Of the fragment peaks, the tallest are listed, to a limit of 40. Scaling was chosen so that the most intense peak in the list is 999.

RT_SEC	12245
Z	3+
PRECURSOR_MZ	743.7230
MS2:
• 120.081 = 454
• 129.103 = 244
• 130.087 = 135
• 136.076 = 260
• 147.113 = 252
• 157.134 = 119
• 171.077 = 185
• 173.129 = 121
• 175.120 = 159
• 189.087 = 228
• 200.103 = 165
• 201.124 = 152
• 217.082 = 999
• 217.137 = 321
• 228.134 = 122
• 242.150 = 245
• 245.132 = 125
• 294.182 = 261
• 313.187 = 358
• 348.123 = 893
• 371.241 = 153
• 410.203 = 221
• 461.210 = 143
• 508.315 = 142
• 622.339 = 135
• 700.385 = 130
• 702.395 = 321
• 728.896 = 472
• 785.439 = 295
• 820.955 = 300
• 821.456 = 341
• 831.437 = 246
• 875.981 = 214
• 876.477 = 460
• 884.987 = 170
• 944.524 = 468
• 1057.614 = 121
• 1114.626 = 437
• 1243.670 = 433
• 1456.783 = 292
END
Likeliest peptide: TDMIQALGGVEGILEHTLFKG
Posterior probability: 0.99
PTMs: none | Formula: C99H161N25O31S | Monoisotopic mass: 2228.1511 Da | Matched intensity: 79% | Bonds covered: 13 of 20 | Source protein: Pre-mRNA-processing-splicing factor 8 (PRPF8, Q6P2Q9) | Protein positions: 1472-1492 | Protein's organism: Homo sapiens | Stretches of unproven order: T1-D2, G9-V10, H16-G21
Fragment ions: 120.081: immonium F; 189.087: a2; 200.103: internal QA; 217.082: b2; 217.137: internal MI-CO; 228.134: internal LGG; 242.150: internal IQ; 245.132: internal MI; 313.187: internal IQA; 348.123: b3; 461.210: b4; 622.339: y11++; 700.385: y13++; 702.395: y6; 728.896: y14++; 785.439: y15++; 820.955: y16++; 821.456: y16++ isotope; 831.437: y7; 875.981: y17-H2O++; 876.477: y17-NH3++; 884.987: y17++; 944.524: y8; 1057.614: y9; 1114.626: y10; 1243.670: y11; 1456.783: y14

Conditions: The sample was taken from Homo sapiens. The sample: run type: fraction series; strain: HEK293; material: cells; dose: 250 µg peptide; fraction: 03. Fragmentation type: HCD.